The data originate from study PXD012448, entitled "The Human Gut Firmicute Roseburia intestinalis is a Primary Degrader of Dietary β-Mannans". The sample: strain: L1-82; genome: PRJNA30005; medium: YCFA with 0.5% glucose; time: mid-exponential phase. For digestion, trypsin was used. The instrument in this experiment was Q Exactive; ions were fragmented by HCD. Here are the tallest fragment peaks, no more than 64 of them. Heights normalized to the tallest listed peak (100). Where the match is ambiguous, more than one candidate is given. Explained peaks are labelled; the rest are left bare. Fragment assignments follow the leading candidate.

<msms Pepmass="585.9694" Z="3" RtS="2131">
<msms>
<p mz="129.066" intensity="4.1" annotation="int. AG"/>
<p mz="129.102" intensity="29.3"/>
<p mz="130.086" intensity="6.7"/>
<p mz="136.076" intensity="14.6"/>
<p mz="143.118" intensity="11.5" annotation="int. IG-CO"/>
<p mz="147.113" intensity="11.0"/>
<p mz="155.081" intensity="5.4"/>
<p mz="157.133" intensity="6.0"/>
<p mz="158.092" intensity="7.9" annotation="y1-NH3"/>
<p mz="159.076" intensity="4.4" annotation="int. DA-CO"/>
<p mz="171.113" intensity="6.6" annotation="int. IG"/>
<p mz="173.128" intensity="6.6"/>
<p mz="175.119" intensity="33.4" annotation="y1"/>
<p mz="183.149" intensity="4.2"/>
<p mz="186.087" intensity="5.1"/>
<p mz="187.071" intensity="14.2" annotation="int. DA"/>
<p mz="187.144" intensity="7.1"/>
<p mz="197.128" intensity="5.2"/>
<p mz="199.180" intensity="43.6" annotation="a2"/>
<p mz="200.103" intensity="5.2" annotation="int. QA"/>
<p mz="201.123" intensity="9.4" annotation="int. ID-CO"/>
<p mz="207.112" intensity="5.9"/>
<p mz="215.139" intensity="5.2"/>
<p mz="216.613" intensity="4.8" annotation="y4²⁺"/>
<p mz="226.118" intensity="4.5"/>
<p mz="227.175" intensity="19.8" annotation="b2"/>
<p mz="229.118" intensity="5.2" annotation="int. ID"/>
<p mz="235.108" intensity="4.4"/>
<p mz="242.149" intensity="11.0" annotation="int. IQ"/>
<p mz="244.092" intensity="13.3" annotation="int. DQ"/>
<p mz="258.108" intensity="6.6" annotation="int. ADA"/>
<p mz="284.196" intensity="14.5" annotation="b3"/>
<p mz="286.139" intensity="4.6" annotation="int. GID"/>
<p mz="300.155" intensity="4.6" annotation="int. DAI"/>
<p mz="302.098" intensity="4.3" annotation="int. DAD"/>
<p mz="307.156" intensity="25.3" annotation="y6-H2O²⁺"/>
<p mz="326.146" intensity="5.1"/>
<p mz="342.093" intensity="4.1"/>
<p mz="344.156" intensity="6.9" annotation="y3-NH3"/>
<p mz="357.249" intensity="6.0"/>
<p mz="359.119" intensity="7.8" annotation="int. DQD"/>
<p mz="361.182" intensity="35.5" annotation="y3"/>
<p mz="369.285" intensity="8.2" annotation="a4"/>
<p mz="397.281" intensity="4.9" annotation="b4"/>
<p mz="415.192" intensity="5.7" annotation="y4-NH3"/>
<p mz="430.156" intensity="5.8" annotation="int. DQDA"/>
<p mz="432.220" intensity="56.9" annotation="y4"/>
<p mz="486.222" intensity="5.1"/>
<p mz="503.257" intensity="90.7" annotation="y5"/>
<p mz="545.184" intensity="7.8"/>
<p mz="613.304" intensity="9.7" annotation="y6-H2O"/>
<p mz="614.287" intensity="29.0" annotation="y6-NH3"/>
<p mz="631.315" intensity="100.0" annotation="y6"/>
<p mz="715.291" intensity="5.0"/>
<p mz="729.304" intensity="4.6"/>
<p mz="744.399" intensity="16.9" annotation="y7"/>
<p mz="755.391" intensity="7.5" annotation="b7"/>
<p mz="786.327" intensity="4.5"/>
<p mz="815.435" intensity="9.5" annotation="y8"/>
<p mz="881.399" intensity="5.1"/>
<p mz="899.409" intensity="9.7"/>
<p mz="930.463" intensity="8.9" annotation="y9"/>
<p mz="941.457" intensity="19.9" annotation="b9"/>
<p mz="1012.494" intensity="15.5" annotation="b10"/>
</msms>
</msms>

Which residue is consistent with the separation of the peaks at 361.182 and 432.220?
The match is alanine (A): gap 71.038, residue mass 71.037.

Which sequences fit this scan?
{"LIGIDQDADAIQAAGER": "high"}